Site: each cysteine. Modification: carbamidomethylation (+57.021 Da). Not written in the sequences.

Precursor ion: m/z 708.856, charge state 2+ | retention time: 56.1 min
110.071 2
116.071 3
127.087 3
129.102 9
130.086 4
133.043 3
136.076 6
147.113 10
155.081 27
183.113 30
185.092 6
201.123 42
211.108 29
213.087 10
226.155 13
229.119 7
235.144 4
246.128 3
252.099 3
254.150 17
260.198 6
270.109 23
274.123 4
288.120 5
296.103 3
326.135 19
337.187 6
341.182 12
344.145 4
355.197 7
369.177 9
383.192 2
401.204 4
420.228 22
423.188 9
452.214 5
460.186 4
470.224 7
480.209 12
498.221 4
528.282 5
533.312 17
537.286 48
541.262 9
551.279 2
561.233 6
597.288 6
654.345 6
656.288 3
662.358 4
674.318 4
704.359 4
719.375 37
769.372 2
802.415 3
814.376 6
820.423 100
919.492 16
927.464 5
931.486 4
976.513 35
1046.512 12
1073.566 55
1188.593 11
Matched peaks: y1 +K = 147.113, y2 +I = 260.198, y3 +C = 420.228, y4 +I = 533.312, y5 +E = 662.358, y6 +G = 719.375, y7 +T = 820.423, y8 +V = 919.492, y9 +G = 976.513, y10 +P = 1073.566, y10^2 = 537.286, y11 +D = 1188.593, b2 +EV = 229.119, b3 +D = 344.145, b5 +PG = 498.221, b6 +V = 597.288, y1-H2O = 129.102, y1-NH3 = 130.086, y7-H2O = 802.415, y10-H2O^2 = 528.282, b2-H2O = 211.108, b3-H2O = 326.135, b4-H2O = 423.188, b5-H2O = 480.209, a2 = 201.123, a5 = 470.224, int. PG-CO = 127.087, int. PG = 155.081, int. DP-CO = 185.092, int. DP = 213.087, int. IC-CO = 246.128, int. PGV = 254.150, int. DPG = 270.109, int. IC = 274.123, int. TGE = 288.120, int. PGVT = 355.197, int. VDPG = 369.177, int. TGEI = 401.204, int. GEIC = 460.186, int. PGVTGE = 541.262, imm C(cam) = 133.043
Sequences that fit:
  EVDPGVTGEICIK (prob. 99%)
PTMs: only the fixed ones
Elemental formula: C60H101N15O22S
Monoisotopic mass: 1415.6966 Da
Explained intensity: 82%
Backbone bonds with an ion: 11 of 12
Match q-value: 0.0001
From protein: AMP-binding protein (GQ588_09185, A0A857DHM1)
Species: Dehalobacter restrictus
Residues whose order the peaks leave open: E1-V2

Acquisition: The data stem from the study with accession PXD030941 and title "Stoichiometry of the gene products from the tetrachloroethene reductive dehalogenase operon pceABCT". The sample originates from Dehalobacter restrictus. Digest: trypsin. Instrument and fragmentation method: Orbitrap Exploris 480, HCD.